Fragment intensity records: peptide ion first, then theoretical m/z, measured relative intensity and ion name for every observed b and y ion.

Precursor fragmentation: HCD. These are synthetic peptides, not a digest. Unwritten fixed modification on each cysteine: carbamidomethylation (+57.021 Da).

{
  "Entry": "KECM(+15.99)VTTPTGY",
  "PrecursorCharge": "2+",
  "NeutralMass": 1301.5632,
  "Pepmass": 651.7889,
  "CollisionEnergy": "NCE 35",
  "mz": [182.081, 239.103, 258.145, 340.150, 383.167, 418.175, 433.691, 437.203, 532.741, 538.251, 565.211, 664.279, 765.327, 866.375, 1064.475, 1121.497],
  "RelativeIntensity": [771, 630, 26, 219, 15, 41, 10, 999, 14, 149, 71, 178, 132, 445, 55, 31],
  "label": ["y1+", "y2+", "b2+", "y3+", "b6++", "b3+", "b7++", "y4+", "b9++", "y5+", "b4+", "b5+", "b6+", "b7+", "b9+", "b10+"]
}

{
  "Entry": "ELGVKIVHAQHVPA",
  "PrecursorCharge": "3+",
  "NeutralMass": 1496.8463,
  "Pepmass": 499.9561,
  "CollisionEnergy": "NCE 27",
  "mz": [187.108, 243.134, 286.176, 300.155, 399.224, 438.769, 486.275, 538.317, 606.846, 628.367, 656.380, 947.567, 1075.626],
  "RelativeIntensity": [999, 35, 32, 30, 18, 13, 16, 18, 333, 51, 285, 22, 30],
  "label": ["y2+", "b2+", "y3+", "b3+", "b4+", "b8++", "y9++", "b10++", "b11++", "y12++", "b12++", "b9+", "b10+"]
}

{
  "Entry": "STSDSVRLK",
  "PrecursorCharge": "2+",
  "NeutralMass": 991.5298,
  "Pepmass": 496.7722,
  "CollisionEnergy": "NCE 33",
  "mz": [147.113, 189.087, 260.197, 301.703, 359.216, 402.732, 416.298, 453.256, 515.366, 602.398, 717.425, 733.348, 804.457, 846.432, 905.505],
  "RelativeIntensity": [395, 281, 33, 29, 42, 144, 74, 146, 87, 415, 383, 41, 999, 33, 49],
  "label": ["y1+", "b2+", "y2+", "y5++", "y6++", "y7++", "y3+", "y8++", "y4+", "y5+", "y6+", "b7+", "y7+", "b8+", "y8+"]
}

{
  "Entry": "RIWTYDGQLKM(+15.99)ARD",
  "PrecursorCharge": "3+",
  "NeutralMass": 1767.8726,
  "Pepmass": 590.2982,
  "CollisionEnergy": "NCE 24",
  "mz": [134.045, 270.192, 290.146, 318.660, 361.183, 375.202, 418.208, 439.232, 446.719, 456.272, 467.742, 508.218, 510.749, 525.256, 557.319, 567.291, 606.788, 631.338, 636.313, 657.311, 704.856, 720.383, 749.397, 806.893, 835.410, 892.431, 934.477, 1020.490, 1133.574],
  "RelativeIntensity": [19, 11, 21, 64, 57, 141, 13, 19, 30, 31, 999, 171, 39, 36, 86, 23, 24, 16, 245, 16, 18, 68, 109, 28, 390, 50, 18, 113, 47],
  "label": ["y1+", "b2+", "y2+", "y5++", "y3+", "y6++", "b6++", "y7++", "b7++", "b3+", "y8++", "y4+", "b8++", "y9++", "b4+", "b9++", "y10++", "b10++", "y5+", "y11++", "b11++", "b5+", "y6+", "y13++", "b6+", "b7+", "y8+", "b8+", "b9+"]
}

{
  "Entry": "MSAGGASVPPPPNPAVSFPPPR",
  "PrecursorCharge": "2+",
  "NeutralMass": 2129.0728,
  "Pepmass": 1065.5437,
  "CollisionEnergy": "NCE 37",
  "mz": [175.119, 219.080, 272.172, 290.117, 369.224, 404.160, 466.277, 475.197, 562.229, 589.819, 613.346, 638.346, 686.872, 700.378, 735.399, 799.446, 870.483, 967.536, 1081.579, 1178.632, 1275.684, 1372.737, 1469.790, 1568.858, 1655.890],
  "RelativeIntensity": [22, 30, 18, 12, 26, 18, 288, 28, 26, 34, 55, 584, 160, 102, 168, 48, 15, 235, 51, 153, 261, 173, 999, 21, 25],
  "label": ["y1+", "b2+", "y2+", "b3+", "y3+", "b5+", "y4+", "b6+", "b7+", "y11++", "y5+", "y12++", "y13++", "y6+", "y14++", "y7+", "y8+", "y9+", "y10+", "y11+", "y12+", "y13+", "y14+", "y15+", "y16+"]
}

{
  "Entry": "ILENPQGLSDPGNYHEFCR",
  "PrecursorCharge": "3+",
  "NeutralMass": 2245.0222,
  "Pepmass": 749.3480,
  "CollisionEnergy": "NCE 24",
  "mz": [175.119, 227.175, 335.150, 356.218, 374.663, 456.195, 470.261, 482.218, 513.217, 541.727, 567.314, 590.254, 611.261, 647.767, 691.283, 695.372, 747.825, 748.320, 752.394, 776.336, 840.365, 865.478, 888.892, 911.383, 945.913, 1010.434, 1025.426, 1066.976, 1067.537, 1082.447, 1179.500, 1294.527, 1381.559, 1551.665],
  "RelativeIntensity": [18, 333, 11, 128, 14, 14, 214, 34, 12, 6, 33, 858, 38, 61, 215, 30, 92, 108, 20, 262, 53, 35, 999, 22, 231, 231, 6, 34, 51, 7, 192, 21, 21, 15],
  "label": ["y1+", "b2+", "y2+", "b3+", "y5++", "y6++", "b4+", "y3+", "y7++", "y8++", "b5+", "y9++", "y4+", "y10++", "y11++", "b6+", "y12++", "y5+", "b7+", "y13++", "y14++", "b8+", "y15++", "y6+", "y16++", "y17++", "y7+", "y18++", "b10+", "y8+", "y9+", "y10+", "y11+", "y13+"]
}

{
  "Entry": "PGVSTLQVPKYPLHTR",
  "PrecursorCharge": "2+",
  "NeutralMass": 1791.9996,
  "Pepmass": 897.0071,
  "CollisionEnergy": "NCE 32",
  "mz": [155.081, 175.119, 254.150, 276.167, 341.182, 442.230, 506.290, 555.314, 623.362, 676.396, 683.372, 726.920, 770.436, 782.441, 786.426, 819.970, 848.481, 914.521, 1011.573, 1110.642, 1170.652, 1238.700, 1351.784, 1380.789, 1452.832, 1539.864],
  "RelativeIntensity": [83, 60, 96, 26, 59, 33, 18, 45, 140, 12, 126, 24, 43, 136, 61, 18, 21, 24, 999, 240, 22, 208, 75, 11, 63, 42],
  "label": ["b2+", "y1+", "b3+", "y2+", "b4+", "b5+", "y8++", "b6+", "y5+", "y11++", "b7+", "y12++", "y13++", "b8+", "y6+", "y14++", "y15++", "y7+", "y8+", "y9+", "b11+", "y10+", "y11+", "b13+", "y12+", "y13+"]
}

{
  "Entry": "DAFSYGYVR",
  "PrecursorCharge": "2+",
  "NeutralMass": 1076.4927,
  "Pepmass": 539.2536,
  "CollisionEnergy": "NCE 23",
  "mz": [175.119, 187.071, 274.187, 329.171, 334.140, 372.687, 421.172, 437.251, 446.222, 494.272, 584.235, 641.257, 657.336, 744.367, 891.436, 903.388],
  "RelativeIntensity": [38, 227, 35, 17, 215, 11, 118, 30, 379, 461, 13, 14, 510, 999, 409, 8],
  "label": ["y1+", "b2+", "y2+", "y5++", "b3+", "y6++", "b4+", "y3+", "y7++", "y4+", "b5+", "b6+", "y5+", "y6+", "y7+", "b8+"]
}

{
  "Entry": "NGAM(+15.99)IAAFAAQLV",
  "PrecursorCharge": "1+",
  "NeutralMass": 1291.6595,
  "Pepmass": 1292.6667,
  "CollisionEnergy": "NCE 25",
  "mz": [390.144, 503.228, 574.265, 645.302, 648.372, 792.371, 863.408, 934.445, 1062.504, 1175.588],
  "RelativeIntensity": [236, 184, 331, 509, 99, 733, 784, 892, 811, 999],
  "label": ["b4+", "b5+", "b6+", "b7+", "y6+", "b8+", "b9+", "b10+", "b11+", "b12+"]
}

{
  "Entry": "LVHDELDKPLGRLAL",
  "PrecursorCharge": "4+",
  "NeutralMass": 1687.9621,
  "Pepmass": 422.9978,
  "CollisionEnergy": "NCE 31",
  "mz": [132.102, 203.139, 213.160, 233.126, 297.648, 321.719, 350.219, 370.245, 434.292, 458.589, 465.246, 472.324, 491.806, 492.944, 496.284, 519.963, 525.967, 529.346, 548.348, 594.288, 612.869, 642.430, 670.383, 707.372, 739.482, 822.399, 867.577, 982.604],
  "RelativeIntensity": [435, 43, 29, 154, 38, 53, 159, 500, 150, 84, 39, 23, 81, 265, 28, 81, 201, 376, 115, 166, 170, 250, 253, 25, 999, 42, 38, 27],
  "label": ["y1+", "y2+", "b2+", "b4++", "b5++", "y6++", "b3+", "y7++", "y8++", "b12+++", "b4+", "y4+", "y9++", "y13+++", "b13+++", "b14+++", "y14+++", "y5+", "y10++", "b5+", "y11++", "y6+", "y12++", "b6+", "y7+", "b7+", "y8+", "y9+"]
}